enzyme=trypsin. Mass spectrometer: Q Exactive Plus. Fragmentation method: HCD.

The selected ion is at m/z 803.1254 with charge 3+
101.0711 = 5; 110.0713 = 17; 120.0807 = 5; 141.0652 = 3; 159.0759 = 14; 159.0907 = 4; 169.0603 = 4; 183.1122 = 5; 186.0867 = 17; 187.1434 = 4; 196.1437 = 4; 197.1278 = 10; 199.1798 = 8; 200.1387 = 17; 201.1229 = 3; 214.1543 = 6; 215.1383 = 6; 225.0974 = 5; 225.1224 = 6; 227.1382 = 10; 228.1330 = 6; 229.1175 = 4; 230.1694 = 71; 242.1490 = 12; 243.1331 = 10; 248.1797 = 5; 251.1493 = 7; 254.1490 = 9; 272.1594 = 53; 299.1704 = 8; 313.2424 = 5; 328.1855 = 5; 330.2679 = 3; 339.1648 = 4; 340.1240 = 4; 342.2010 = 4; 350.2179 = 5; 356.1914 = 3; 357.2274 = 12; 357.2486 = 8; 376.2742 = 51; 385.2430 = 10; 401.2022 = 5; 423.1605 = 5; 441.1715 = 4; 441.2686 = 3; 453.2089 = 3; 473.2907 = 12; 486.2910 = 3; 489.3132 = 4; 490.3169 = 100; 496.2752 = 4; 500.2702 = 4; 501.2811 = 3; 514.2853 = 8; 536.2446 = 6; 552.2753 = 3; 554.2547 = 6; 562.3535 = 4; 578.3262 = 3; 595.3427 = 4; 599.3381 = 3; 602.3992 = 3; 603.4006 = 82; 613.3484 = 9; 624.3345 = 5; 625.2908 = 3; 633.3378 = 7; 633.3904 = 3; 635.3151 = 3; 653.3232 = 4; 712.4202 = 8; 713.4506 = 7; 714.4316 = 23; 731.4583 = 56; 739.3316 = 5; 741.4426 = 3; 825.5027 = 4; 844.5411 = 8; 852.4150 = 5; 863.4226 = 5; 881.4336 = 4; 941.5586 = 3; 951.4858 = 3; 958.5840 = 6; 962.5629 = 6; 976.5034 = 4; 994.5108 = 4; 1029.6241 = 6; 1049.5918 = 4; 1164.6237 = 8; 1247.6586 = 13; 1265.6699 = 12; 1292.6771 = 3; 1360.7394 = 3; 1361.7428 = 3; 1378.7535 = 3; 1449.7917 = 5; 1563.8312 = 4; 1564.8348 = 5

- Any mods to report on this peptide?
  Yes. The peptide carries the following: a TMT 6/10/11-plex tag on K20.

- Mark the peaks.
  immonium Q	101.0711
immonium H	110.0713
b2-H2O	141.0652
b2	159.0759
internal AN	186.0867
internal TI-CO	187.1434
internal TI-H2O	197.1278
internal NI-CO	200.1387
internal EV-CO	201.1229
internal IQ-CO	214.1543
internal TI	215.1383
internal HS	225.0974
internal IE-H2O	225.1224
internal NI	228.1330
internal EV	229.1175
whole tag	230.1694
internal IQ	242.1490
internal IE	243.1331
internal LH	251.1493
b3-H2O	254.1490
b3	272.1594
internal IAN	299.1704
internal EVV	328.1855
internal HSD	340.1240
internal IEV	342.2010
internal VLH	350.2179
internal NIQ	356.1914
a4	357.2486
y1	376.2742
b4	385.2430
internal DTIA	401.2022
internal HSDT	441.1715
internal IEVV	441.2686
internal LHSD	453.2089
y2-NH3	473.2907
a5	486.2910
y2	490.3169
b5-H2O	496.2752
b5	514.2853
b6-H2O	595.3427
y3	603.4006
b6	613.3484
b12-H2O++	624.3345
b12++	633.3378
b7	712.4202
y4-H2O	713.4506
y4-NH3	714.4316
y4	731.4583
b8	825.5027
y5	844.5411
y6-NH3	941.5586
y6	958.5840
b9	962.5629
y7	1029.6241
b10	1049.5918
b11	1164.6237
b12-H2O	1247.6586
b12	1265.6699
b13-H2O	1360.7394
b13-H2O 13C	1361.7428
b13	1378.7535
b14	1449.7917
b15	1563.8312
b15 13C	1564.8348

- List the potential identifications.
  {"TGLIEVVLHSDTIANIQLNK(tmt)": 0.99}